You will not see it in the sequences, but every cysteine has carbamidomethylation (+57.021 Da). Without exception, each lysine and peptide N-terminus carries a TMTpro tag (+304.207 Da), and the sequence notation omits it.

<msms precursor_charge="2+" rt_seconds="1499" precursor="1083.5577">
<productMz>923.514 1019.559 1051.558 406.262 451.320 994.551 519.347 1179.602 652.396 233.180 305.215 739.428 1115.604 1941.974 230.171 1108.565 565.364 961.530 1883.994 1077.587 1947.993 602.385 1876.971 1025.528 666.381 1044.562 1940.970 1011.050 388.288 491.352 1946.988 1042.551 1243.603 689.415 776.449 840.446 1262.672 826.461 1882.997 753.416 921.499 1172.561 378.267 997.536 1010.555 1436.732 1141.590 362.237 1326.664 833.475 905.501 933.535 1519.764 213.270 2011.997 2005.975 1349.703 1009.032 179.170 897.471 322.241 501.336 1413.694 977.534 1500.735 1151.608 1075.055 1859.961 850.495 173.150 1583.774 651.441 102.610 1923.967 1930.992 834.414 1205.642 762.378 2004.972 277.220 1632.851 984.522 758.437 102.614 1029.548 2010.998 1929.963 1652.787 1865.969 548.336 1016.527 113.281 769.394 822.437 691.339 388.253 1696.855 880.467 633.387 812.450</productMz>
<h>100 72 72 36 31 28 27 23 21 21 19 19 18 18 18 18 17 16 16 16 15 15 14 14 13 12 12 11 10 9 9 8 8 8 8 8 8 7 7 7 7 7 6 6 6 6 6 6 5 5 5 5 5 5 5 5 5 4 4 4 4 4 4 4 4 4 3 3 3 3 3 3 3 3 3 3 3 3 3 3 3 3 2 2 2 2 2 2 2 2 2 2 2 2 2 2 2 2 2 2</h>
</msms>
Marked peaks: {"whole tag": 305.22, "a1": 378.27, "b1": 406.26, "y1": 451.32, "a2": 491.35, "b2-H2O": 501.34, "b2": 519.35, "y2-NH3": 548.34, "y2": 565.36, "b3-CH4SO": 602.39, "y3": 652.40, "b3": 666.38, "b4-CH4SO": 689.42, "y4": 739.43, "b4": 753.42, "b5-CH4SO": 776.45, "a5": 812.45, "b5-H2O": 822.44, "y5": 826.46, "b6-CH4SO": 833.48, "b5": 840.45, "b6": 897.47, "y6-H2O": 905.50, "y6": 923.51, "b7-CH4SO": 961.53, "y7": 994.55, "a7": 997.54, "b7": 1025.53, "parent-CH4SO²⁺": 1051.56, "y8-CH4SO": 1077.59, "b8-CH4SO": 1108.57, "y8": 1141.59, "b8": 1172.56, "b9-CH4SO": 1179.60, "y9-CH4SO": 1205.64, "b9": 1243.60, "y10-CH4SO": 1262.67, "y10": 1326.66, "y11-CH4SO": 1349.70, "y11": 1413.69, "y12-CH4SO": 1436.73, "y12": 1500.74, "y13-CH4SO": 1583.77, "y14-CH4SO": 1696.86}
Leading candidate: TLM[+15.9949]SSGQM[+15.9949]APSSSNK
Certainty: 0.99
Mods: oxidation on M3 and oxidation on M8; Formula: C76[13C]14H154N20[15N]4O32S2; Calculated mass: 2165.0954 Da; Precursor error: +2.5 ppm; Intensity explained: 61%; From protein: Proteasome adapter and scaffold protein ECM29 (ECPAS, Q5VYK3); Location: 632-646; Taxon: Homo sapiens

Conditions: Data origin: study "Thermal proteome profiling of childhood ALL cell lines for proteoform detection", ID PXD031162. The sample comes from Homo sapiens. Recorded for this sample: material: cells; health: childhood B cell precursor acute lymphoblastic leukemia; extract: soluble protein after heat treatment; fraction: 57. Digestion enzyme: trypsin. Mass spectrometer Q Exactive HF, fragmentation HCD.